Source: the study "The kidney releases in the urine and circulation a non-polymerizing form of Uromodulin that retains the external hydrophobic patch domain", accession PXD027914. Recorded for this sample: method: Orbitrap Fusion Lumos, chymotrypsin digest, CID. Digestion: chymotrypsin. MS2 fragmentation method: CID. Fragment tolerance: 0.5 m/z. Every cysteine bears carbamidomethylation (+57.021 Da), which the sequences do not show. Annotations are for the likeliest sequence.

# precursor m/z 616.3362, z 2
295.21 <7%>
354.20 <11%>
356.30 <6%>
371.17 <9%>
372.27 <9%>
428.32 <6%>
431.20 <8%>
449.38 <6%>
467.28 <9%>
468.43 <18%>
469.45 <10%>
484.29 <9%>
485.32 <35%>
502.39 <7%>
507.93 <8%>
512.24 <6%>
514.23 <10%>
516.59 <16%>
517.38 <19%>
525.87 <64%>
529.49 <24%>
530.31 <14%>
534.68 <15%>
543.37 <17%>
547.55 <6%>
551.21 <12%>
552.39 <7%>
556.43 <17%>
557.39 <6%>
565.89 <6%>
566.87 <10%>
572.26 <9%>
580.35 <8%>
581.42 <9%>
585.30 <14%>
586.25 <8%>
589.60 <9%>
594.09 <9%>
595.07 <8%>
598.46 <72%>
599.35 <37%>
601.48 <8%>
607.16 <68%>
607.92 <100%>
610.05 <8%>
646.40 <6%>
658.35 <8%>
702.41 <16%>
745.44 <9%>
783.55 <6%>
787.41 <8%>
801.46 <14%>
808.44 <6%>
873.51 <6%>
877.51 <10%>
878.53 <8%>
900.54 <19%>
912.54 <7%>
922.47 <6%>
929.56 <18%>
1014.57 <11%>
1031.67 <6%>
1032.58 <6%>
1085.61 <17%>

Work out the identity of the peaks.
y6 at 702.41, y7 at 801.46, y8 at 929.56, y9^2 at 529.49, b4 at 431.20, b6 at 658.35, b7 at 787.41, b8 at 900.54, b9 at 1014.57, b10 at 1085.61, y4-NH3 at 428.32, y7-H2O at 783.55, y8-NH3 at 912.54, b5-H2O at 512.24, a5 at 502.39, precursor-H2O^2 at 607.16

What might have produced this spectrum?
SSKQVKEINAQ
Conf.: near certain, 99%
Competing matches: none found

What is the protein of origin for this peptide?
Protein-glutamine gamma-glutamyltransferase 4 (TGM4, P49221), residues 667 to 677.

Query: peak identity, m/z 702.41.
That's y6 at m/z 702.41, in other words the last 6 residues (KEINAQ), charge 1+.

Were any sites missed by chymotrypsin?
No.